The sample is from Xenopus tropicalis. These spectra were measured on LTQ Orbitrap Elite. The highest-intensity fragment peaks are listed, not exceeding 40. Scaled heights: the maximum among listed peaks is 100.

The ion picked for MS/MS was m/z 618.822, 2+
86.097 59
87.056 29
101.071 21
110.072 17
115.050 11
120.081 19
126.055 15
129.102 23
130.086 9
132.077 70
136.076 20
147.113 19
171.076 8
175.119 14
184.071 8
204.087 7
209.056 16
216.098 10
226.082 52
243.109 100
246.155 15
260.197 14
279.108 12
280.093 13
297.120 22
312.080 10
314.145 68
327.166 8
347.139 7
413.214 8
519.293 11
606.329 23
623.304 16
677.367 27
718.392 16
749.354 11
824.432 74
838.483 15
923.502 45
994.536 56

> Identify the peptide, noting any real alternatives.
{"NQAVFASC(+57.02)VLK": "high"}

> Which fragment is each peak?
147.11: y1 +K
260.20: y2 +L
519.29: y4 +C(+57.02)V
606.33: y5 +S
677.37: y6 +A
824.43: y7 +F
923.50: y8 +V
994.54: y9 +A
243.11: b2 +NQ
314.15: b3 +A
413.21: b4 +V
129.10: y1-H2O
130.09: y1-NH3
226.08: b2-NH3
297.12: b3-NH3
87.06: a1
347.14: internal SC(+57.02)V
86.10: imm(L/I)
101.07: imm(Q)
120.08: imm(F)

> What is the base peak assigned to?
What appears at m/z 243.109 is b2, namely the first 2 residues (NQ), charge 1+.

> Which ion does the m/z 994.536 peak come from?
m/z 994.536 represents y9, namely the last 9 residues (AVFASCVLK), charge 1+.

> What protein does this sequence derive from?
ATP-dependent RNA helicase DDX1 (ddx1, Q5XH91), residues 224 to 234.

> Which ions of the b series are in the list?
b2, b3 and b4.